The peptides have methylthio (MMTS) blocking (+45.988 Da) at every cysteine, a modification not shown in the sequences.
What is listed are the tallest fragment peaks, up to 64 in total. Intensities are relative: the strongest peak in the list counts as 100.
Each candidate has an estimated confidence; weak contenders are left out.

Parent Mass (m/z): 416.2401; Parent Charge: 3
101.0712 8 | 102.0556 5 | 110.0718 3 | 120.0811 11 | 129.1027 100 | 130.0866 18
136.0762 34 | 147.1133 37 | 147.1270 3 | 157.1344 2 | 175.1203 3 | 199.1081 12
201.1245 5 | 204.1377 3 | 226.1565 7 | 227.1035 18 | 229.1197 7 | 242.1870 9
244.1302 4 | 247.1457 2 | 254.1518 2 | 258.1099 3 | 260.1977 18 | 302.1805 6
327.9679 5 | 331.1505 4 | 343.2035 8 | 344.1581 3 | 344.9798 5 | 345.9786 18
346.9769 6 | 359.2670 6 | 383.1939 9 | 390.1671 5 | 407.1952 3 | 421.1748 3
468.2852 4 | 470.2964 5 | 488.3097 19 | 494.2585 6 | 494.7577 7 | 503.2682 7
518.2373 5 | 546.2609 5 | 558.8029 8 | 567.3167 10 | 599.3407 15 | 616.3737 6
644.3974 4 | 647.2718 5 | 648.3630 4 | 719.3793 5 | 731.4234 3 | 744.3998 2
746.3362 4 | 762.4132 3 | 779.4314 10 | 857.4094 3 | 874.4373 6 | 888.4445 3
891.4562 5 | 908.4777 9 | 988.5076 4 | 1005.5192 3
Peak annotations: y1 +K at 147.1133 | y2 +I at 260.1977 | y3 +V at 359.2670 | y4 +E at 488.3097 | y5 +Q at 616.3737 | y6 +Y at 779.4314 | y7 +E at 908.4777 | y8 +P at 1005.5192 | y8^2 at 503.2682 | y9^2 +K at 567.3167 | b2 +LK at 242.1870 | b4 +PE at 468.2852 | b7 +YQE at 888.4445 | b8^2 +V at 494.2585 | y1-H2O at 129.1027 | y1-NH3 at 130.0866 | y4-H2O at 470.2964 | y5-NH3 at 599.3407 | y6-NH3 at 762.4132 | y7-NH3 at 891.4562 | y8-NH3 at 988.5076 | y8-NH3^2 at 494.7577 | y9-NH3^2 at 558.8029 | PE-CO internal at 199.1081 | EV-CO internal at 201.1245 | KP internal at 226.1565 | PE internal at 227.1035 | EV internal at 229.1197 | QE internal at 258.1099 | PEY internal at 390.1671 | EYQ internal at 421.1748 | PEYQE internal at 647.2718 | PEYQEV internal at 746.3362 | Q immonium at 101.0712 | E immonium at 102.0556 | Y immonium at 136.0762
Ranking:
  LKPEYQEVIK (0.99)
Modified residues: none
Molecular formula: C58H95N13O17
Calculated mass: 1245.6969 Da
Precursor error: +1.3 ppm
Explained intensity: 76%
Bonds covered: 9 of 9
Protein match: Squalene synthase ERG9 (ERG9, P29704)
Residues: 136-145
Organism: Saccharomyces cerevisiae
Observed mass: 1245.698 Da
Order not shown by the fragments: none

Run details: The origin of the sample is Saccharomyces cerevisiae. Recorded for this sample: material: mitochondria; method: Orbitrap Exploris 480, DDA positive mode. Digestion enzyme: trypsin.